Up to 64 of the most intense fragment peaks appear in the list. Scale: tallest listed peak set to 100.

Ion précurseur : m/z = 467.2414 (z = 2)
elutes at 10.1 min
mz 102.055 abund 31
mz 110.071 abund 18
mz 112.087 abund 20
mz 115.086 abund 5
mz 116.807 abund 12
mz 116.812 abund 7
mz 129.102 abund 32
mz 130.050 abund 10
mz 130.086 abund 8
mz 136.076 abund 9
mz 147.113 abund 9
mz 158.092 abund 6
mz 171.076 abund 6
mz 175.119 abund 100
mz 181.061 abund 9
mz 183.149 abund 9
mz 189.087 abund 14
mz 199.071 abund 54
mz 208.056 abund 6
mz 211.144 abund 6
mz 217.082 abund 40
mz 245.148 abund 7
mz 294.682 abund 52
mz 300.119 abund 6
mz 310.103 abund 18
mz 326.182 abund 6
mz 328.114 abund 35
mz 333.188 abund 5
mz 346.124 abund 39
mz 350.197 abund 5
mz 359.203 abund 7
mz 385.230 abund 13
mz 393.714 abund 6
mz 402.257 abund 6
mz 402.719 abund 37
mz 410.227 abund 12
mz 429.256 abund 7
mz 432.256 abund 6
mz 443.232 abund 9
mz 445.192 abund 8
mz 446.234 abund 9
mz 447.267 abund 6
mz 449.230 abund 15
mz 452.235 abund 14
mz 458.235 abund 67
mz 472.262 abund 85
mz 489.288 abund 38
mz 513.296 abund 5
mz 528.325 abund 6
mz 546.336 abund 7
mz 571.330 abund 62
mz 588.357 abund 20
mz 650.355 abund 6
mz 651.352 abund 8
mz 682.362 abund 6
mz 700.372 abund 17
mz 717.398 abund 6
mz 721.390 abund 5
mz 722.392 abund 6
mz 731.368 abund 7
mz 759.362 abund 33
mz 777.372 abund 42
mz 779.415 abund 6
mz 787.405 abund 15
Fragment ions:
| m/z | ion |
|---|---|
| 102.055 | a1 |
| 112.087 | Imm-R-NH3 |
| 130.050 | b1 |
| 158.092 | y1-NH3 |
| 175.119 | y1 |
| 189.087 | a2 |
| 199.071 | b2-H2O |
| 217.082 | b2 |
| 245.148 | y4^2 |
| 294.682 | y5^2 |
| 328.114 | b3-H2O |
| 346.124 | b3 |
| 350.197 | y6-H2O^2 |
| 359.203 | y6^2 |
| 385.230 | y3-NH3 |
| 393.714 | y7-H2O^2 |
| 402.257 | y3 |
| 402.719 | y7^2 |
| 445.192 | b4 |
| 458.235 | p-H2O^2 |
| 472.262 | y4-NH3 |
| 489.288 | y4 |
| 571.330 | y5-NH3 |
| 588.357 | y5 |
| 700.372 | y6-NH3 |
| 717.398 | y6 |
| 731.368 | a7 |
| 759.362 | b7 |
| 787.405 | y7-NH3 |
Peptide: (ac)-SSEVSARR
Conf.: confident
Theoretical neutral mass: 932.4676 Da
Mass error: +0.7 ppm
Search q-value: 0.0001
Taxon: Homo sapiens
Precursor neutral mass: 932.468 Da
Order not shown by the fragments: A6-R7

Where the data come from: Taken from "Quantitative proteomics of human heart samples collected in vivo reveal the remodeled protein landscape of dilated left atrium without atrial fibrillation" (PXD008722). The biological source of the sample is Homo sapiens. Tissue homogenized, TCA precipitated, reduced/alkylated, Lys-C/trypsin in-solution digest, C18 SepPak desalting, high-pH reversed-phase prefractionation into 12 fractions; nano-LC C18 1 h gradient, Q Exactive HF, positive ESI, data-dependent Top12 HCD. Recorded for this sample: material: right atrium biopsy; clinical group: mitral valve regurgitation; fraction: 7. Proteolysis: trypsin. Method used for fragmentation: HCD.